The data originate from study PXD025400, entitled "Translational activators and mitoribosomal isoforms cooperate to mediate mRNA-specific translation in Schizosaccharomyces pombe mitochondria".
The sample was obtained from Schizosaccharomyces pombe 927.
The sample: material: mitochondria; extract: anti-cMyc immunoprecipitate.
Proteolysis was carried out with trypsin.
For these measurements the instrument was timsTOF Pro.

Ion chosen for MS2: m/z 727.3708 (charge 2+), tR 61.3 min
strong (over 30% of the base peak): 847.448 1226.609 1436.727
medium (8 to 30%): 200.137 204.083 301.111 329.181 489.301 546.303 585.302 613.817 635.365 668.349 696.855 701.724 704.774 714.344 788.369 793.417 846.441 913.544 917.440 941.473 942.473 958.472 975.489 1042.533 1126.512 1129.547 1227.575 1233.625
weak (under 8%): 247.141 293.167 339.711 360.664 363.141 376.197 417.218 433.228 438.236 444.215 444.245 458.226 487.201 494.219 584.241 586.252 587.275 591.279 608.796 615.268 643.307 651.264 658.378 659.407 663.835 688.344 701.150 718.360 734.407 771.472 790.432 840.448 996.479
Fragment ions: 200.137 = a2+, 438.236 = y3+, 458.226 = int TNIE, 585.302 = y4+, 613.817 = y10++, 714.344 = y5+, 718.360 = prec-H2O++, 941.473 = y7+, 942.473 = y7+ iso1, 1042.533 = y8+, 1129.547 = y9+, 1226.609 = y10+
Suggested sequence: QVPSTNIEFQYK
Est. probability: 99%
Runners-up: none
Modifications: none
Elemental formula: C66H100N16O21
Calculated monoisotopic mass: 1452.7249 Da
Matched intensity: 32%
Bonds covered: 7 of 11
Residues whose order the peaks leave open: Q1-V2, N6-I7, Q10-K12
Likely interfering peptide: SLQFEGGSVGLSNR [z=2] - 329.181 = b3+, 376.197 = y3+, 546.303 = y5+, 846.441 = y9+, 975.489 = y10+